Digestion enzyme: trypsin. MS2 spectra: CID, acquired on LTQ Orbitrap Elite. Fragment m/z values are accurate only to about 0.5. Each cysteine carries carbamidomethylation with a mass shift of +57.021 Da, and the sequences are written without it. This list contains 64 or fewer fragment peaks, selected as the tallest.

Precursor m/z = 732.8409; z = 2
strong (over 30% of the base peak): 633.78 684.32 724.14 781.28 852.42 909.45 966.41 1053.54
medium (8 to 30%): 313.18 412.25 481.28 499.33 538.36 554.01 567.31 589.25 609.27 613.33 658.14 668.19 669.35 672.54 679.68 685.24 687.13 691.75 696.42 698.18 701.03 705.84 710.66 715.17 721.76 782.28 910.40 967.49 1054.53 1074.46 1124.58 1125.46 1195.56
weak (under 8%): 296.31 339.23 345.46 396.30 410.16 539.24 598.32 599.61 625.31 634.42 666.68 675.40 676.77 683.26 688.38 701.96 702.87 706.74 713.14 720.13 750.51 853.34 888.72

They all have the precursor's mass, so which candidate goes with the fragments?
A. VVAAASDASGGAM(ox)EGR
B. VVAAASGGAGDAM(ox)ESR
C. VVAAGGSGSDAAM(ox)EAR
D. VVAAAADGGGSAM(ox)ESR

Chosen: B (VVAAASGGAGDAM(ox)ESR). Count the b and y ions that match: 10 for A, 18 for B, 6 for C and 11 for D.

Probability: 99%
Peaks accounted for:
* 313.18 = a4
* 412.25 = b5
* 481.28 = b6-H2O
* 499.33 = b6
* 538.36 = y4 or b7-H2O
* 598.32 = y13²⁺
* 609.27 = y5
* 613.33 = b8
* 633.78 = y14²⁺
* 683.26 = y15²⁺
* 684.32 = b9
* 685.24 = b9 13C
* 724.14 = parent-H2O²⁺
* 781.28 = y7
* 782.28 = y7 13C
* 852.42 = y8
* 853.34 = y8 13C
* 909.45 = y9
* 910.40 = y9 13C
* 966.41 = y10
* 967.49 = y10 13C
* 1053.54 = y11
* 1054.53 = y11 13C
* 1074.46 = b13
* 1124.58 = y12
* 1125.46 = y12 13C
* 1195.56 = y13